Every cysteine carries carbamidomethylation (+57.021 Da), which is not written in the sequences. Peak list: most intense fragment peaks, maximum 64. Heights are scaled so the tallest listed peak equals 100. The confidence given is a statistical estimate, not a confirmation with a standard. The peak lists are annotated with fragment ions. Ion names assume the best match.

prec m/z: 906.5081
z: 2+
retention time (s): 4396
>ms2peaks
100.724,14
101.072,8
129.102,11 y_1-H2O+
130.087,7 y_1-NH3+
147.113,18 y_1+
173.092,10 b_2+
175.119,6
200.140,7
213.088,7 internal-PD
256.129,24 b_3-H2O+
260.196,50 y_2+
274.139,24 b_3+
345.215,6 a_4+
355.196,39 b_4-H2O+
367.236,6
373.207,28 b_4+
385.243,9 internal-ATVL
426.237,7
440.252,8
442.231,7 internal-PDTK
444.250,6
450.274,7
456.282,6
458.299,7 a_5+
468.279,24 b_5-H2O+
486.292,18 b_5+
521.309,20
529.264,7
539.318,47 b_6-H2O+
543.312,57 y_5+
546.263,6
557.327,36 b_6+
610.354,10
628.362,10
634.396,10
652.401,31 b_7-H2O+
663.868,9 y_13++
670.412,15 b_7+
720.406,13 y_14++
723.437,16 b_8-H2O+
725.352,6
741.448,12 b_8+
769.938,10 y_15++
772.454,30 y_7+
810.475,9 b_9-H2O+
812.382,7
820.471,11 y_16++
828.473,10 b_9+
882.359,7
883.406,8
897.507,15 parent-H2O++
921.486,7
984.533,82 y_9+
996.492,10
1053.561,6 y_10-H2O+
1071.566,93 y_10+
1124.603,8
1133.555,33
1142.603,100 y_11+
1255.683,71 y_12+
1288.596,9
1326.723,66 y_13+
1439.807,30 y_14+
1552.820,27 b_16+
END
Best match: TATVLALASPDTKPADLK [99%]
PTMs: none
Elemental formula: C80H138N20O27
Monoisotopic mass: 1811.0040 Da
Matched intensity: 82%
Backbone bonds with an ion: 12 of 17
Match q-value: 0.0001
Measured neutral mass: 1811.002 Da
Order taken from the database: T1-A2, P10-D11, T12-K13, P14-D16

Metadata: The origin of the sample is Marchantia polymorpha. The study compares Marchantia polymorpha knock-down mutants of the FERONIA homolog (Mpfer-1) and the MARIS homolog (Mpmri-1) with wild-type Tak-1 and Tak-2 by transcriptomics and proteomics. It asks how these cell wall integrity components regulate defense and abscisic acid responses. Conditions of this sample: run type: fraction series; material: thallus with rhizoids; pooled conditions: Tak-1, Tak-2, Mpfer-1, Mpmri-1; extract: strong cation exchange fractionation; fraction: SCX fraction 6. Digestion enzyme: trypsin. Setup: Q Exactive Plus, HCD.